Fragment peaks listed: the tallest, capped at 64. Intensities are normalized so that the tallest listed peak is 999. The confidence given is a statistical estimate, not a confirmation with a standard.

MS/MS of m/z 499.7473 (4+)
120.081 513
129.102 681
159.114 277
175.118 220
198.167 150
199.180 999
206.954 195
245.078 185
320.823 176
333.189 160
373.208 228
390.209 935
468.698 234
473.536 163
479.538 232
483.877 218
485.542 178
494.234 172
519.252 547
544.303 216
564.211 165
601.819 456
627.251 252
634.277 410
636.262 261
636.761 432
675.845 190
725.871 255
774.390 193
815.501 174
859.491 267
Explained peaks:
373.208 y3 +PEK
859.491 y7
544.303 y9++ +EV
601.819 y10++ +D
725.871 y12++ +TF
129.102 y1-H2O
774.390 y13-NH3++
120.081 F immonium
Proposed peptide: NMSVNTFDEVTKKEPEK - 0.90
PTMs: none | Formula: C85H138N22O31S | Monoisotopic mass: 1994.9619 Da | Intensity explained: 29% | Bond coverage: 5 of 16 | Protein match: Large ribosomal subunit protein uL2 (rplB, A0A4V1GM18) | Protein positions: 15-31 | Organism: Eubacterium maltosivorans | Precursor neutral mass: 1994.960 Da

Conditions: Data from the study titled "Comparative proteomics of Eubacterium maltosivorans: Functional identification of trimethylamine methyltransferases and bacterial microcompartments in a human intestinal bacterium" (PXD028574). Organism(s): Eubacterium maltosivorans. Eubacterium maltosivorans, a human gut bacterium, was grown on different quaternary amines (carnitine, choline, betaine) and a further condition to identify proteins such as trimethylamine methyltransferases and bacterial microcompartment proteins involved in their degradation. Each condition was done in two biological replicates and analysed by shotgun proteomics. Conditions of this sample: material: cells; medium: basal medium with 2.5 g/L peptone and 2.5 g/L yeast extract; time: late exponential phase. Cleavage enzyme: trypsin. Instrument: Orbitrap Exploris 480, HCD.